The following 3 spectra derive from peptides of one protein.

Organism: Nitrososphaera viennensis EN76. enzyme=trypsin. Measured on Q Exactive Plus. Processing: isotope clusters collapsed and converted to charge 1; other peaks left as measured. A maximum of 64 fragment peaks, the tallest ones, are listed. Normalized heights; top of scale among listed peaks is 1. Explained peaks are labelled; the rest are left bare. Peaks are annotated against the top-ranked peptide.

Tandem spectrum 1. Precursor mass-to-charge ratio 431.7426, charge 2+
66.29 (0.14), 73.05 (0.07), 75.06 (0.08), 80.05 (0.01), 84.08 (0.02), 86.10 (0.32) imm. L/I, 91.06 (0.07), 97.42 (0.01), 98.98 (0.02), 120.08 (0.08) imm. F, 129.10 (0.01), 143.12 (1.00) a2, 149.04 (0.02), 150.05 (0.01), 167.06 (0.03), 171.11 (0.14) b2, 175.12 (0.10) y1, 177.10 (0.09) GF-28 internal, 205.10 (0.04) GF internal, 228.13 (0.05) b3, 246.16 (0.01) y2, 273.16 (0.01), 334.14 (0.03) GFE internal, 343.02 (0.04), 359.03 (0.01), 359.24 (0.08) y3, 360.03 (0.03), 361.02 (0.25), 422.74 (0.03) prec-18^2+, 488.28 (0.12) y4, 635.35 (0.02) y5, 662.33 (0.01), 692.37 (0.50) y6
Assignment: GIGFELAR
Confidence in the match: 99%
Next best: -

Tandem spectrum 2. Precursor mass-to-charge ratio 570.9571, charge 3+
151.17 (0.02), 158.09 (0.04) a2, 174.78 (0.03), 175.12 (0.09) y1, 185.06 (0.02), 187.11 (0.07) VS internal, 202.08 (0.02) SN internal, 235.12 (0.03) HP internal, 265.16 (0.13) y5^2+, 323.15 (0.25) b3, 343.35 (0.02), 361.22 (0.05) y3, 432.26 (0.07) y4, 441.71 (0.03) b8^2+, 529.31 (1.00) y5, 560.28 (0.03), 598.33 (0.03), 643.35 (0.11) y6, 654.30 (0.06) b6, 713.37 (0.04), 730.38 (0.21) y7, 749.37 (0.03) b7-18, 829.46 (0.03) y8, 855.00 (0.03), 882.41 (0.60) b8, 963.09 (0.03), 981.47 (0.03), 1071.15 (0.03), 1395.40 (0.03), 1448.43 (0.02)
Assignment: NAHPFSLDVSNPASVR
Confidence in the match: 99%
Next best: -

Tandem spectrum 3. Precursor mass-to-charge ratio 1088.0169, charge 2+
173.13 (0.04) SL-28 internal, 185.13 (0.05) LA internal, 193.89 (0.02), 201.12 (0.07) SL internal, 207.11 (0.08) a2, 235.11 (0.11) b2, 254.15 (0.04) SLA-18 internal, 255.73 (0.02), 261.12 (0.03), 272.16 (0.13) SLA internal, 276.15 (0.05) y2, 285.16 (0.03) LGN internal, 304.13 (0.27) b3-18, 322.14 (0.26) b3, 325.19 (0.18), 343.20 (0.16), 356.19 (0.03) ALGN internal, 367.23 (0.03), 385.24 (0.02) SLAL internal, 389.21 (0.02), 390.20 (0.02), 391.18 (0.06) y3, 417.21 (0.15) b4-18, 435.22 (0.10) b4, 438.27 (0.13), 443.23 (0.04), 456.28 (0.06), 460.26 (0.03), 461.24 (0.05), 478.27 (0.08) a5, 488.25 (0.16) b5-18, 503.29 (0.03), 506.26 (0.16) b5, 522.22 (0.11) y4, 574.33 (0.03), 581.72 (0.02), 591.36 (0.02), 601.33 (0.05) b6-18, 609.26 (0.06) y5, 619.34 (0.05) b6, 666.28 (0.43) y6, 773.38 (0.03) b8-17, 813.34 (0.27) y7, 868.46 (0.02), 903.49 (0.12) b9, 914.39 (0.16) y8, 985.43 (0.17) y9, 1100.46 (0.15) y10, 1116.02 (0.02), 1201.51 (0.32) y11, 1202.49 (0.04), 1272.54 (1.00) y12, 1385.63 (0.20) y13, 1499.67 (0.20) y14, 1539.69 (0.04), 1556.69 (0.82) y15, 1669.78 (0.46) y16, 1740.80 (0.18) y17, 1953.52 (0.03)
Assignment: AYSLALGNIATDATFGSMDEK
Confidence in the match: 99%
Next best: -

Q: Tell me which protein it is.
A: 3-oxoacyl-(Acyl-carrier-protein) reductase (fabG1, A0A060HN26).

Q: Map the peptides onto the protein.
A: GIGFELAR (24-31), NAHPFSLDVSNPASVR (60-75), AYSLALGNIATDATFGSMDEK (196-216).

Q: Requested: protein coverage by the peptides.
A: Of the 265 residues in the protein, the peptides cover 45, or 17%.